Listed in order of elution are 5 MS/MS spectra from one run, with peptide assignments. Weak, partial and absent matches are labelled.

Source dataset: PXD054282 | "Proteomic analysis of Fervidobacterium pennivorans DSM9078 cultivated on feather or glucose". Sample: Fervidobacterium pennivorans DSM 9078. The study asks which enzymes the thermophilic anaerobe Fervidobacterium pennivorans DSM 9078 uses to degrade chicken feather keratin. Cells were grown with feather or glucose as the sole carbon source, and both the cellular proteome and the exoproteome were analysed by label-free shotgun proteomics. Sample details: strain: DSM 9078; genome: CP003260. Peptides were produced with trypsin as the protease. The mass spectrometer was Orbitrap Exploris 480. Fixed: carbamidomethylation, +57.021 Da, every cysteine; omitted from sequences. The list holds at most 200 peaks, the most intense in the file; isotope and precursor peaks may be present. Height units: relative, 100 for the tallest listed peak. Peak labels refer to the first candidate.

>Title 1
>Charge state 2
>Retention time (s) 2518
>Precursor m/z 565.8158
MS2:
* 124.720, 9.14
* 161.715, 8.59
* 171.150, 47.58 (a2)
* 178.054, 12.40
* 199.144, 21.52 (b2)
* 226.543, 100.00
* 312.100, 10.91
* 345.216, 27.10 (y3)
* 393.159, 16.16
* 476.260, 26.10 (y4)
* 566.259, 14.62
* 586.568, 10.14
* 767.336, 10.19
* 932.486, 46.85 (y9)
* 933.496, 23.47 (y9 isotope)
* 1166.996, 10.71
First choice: VVSVNGVMPTK
Reliability: fairly confident
Modifications: none
Theoretical neutral mass: 1129.6165 Da
Source protein: Phosphate-binding protein (Ferpe_1794, H9UEA4)

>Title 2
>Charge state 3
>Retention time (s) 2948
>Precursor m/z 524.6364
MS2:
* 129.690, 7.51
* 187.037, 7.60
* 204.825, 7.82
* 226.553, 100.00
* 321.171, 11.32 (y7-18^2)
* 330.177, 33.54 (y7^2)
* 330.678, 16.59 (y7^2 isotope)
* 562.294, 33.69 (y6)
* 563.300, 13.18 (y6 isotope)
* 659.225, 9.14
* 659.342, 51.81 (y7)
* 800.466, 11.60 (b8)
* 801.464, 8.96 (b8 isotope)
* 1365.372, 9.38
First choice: GKVVM(ox)LVGIPGTSAAR
Reliability: tentative

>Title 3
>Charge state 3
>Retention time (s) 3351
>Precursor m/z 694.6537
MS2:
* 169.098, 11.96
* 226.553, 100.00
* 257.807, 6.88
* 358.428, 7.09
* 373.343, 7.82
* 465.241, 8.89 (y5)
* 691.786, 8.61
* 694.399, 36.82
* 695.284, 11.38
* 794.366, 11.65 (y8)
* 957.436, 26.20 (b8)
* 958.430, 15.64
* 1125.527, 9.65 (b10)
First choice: TWKEDPEAPAYVDDGFGGK
Reliability: tentative

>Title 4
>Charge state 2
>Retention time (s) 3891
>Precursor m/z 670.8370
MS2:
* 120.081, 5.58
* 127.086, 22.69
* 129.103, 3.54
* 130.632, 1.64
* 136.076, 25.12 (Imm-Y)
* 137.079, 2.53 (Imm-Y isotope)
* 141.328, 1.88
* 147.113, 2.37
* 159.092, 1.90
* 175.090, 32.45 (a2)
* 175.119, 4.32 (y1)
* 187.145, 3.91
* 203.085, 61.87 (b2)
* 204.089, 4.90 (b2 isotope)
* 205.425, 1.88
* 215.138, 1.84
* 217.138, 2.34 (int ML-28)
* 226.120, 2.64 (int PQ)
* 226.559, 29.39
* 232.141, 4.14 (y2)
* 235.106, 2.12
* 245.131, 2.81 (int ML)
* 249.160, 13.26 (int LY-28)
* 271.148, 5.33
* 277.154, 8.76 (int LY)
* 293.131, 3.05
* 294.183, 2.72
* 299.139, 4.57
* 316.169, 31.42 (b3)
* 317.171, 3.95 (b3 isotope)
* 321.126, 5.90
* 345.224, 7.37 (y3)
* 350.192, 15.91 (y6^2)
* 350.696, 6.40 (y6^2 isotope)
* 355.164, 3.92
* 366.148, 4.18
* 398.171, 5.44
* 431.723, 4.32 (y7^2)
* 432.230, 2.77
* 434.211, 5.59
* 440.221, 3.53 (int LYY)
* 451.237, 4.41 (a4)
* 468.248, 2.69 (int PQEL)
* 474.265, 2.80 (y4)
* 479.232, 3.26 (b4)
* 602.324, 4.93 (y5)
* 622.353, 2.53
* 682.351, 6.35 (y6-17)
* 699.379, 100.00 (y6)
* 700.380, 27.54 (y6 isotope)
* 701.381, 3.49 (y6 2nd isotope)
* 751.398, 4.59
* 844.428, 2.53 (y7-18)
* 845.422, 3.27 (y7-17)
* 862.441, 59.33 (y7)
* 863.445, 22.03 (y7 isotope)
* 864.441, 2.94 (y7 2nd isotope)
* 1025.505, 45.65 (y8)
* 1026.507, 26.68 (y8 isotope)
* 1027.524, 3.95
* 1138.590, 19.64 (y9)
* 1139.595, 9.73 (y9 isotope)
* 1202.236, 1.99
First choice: AMLYYPQELGR
Reliability: confident
Modifications: none
Theoretical neutral mass: 1339.6595 Da
Source protein: Peroxiredoxin (Ferpe_1805, H9UEB5)

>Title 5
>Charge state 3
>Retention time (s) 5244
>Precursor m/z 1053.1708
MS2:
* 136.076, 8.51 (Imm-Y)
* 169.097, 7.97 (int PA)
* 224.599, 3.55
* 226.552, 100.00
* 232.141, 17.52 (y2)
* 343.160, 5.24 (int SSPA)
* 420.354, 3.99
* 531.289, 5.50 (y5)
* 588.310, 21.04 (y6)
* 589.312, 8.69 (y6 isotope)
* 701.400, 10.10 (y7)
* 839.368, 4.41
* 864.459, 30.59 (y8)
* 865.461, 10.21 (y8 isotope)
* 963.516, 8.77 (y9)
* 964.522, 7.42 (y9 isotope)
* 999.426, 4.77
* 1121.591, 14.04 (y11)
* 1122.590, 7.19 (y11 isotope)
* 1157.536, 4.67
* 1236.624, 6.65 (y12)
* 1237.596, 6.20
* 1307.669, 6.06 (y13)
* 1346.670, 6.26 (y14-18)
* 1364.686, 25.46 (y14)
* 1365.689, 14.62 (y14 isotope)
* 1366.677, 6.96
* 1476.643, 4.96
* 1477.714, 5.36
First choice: TSIGSSGTYYGTYSSPAIGADGTVYIGALDGR
Reliability: fairly confident
Modifications: none
Theoretical neutral mass: 3156.4888 Da
Source protein: WD40-like repeat protein (Ferpe_0712, H9UBE2)